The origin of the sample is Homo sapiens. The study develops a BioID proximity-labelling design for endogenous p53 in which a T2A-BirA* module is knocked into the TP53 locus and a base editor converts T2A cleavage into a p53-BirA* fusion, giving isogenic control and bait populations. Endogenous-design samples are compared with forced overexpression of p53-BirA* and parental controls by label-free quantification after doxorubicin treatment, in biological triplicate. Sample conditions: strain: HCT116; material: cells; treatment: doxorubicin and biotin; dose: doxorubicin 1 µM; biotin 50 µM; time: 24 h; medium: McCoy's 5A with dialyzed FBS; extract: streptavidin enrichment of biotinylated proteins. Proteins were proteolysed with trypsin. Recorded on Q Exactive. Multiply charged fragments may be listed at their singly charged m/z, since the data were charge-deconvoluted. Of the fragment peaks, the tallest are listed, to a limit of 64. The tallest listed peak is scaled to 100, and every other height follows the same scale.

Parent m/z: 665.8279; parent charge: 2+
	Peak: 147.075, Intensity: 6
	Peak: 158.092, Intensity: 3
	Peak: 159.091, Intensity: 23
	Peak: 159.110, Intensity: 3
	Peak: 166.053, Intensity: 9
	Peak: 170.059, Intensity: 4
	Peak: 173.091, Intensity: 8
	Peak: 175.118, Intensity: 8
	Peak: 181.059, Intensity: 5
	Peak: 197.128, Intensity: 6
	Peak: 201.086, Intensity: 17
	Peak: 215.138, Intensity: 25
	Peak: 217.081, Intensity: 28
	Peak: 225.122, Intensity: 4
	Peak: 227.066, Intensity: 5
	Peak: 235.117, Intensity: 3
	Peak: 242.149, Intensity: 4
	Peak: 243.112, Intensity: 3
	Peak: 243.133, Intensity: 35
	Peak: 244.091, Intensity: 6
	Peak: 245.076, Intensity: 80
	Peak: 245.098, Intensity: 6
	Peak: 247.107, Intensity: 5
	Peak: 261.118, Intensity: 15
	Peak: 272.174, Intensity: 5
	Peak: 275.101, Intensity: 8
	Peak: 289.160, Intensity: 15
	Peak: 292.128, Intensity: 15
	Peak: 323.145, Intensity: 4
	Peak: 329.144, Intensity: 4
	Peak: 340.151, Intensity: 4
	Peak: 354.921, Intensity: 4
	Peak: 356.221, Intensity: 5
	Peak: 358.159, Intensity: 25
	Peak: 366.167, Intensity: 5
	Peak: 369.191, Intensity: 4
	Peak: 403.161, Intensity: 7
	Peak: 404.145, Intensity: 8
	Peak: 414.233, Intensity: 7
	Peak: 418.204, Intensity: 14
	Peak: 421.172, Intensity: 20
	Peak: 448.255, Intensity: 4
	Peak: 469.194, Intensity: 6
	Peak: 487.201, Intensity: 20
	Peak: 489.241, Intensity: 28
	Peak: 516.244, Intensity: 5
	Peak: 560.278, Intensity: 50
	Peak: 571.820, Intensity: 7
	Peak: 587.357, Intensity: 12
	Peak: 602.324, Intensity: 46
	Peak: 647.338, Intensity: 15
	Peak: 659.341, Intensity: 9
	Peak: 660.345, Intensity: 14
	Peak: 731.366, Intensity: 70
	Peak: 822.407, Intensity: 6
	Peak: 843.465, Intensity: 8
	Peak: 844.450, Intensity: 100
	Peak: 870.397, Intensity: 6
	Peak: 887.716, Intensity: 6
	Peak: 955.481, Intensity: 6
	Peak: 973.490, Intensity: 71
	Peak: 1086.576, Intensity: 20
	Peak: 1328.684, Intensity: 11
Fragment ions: y1 (175.118), y2 (289.160), y3 (418.204), y4 (489.241), y5 (602.324), y6 (731.366), y7 (844.450), y8 (973.490), y9 (1086.576), b2 (245.076), b3 (358.159), b4 (487.201), y1-NH3 (158.092), y8-H2O (955.481), b2-H2O (227.066), b3-H2O (340.151), b4-H2O (469.194), a2 (217.081), int. AE-CO (173.091), int. AE (201.086), int. EL-CO (215.138), int. EL-H2O (225.122), int. EL (243.133), int. EN (244.091)
Match: DELELELAENR (confidence 0.99)
Chemical formula: C55H91N15O23 | Monoisotopic mass: 1329.6412 Da | Precursor error: +0.0 ppm | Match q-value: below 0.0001 | Protein: Nuclear mitotic apparatus protein 1 (NUMA1, Q14980) | Position in protein: 231-241 | Precursor neutral mass: 1329.641 Da | Order not fixed by the main ion series: D1-E2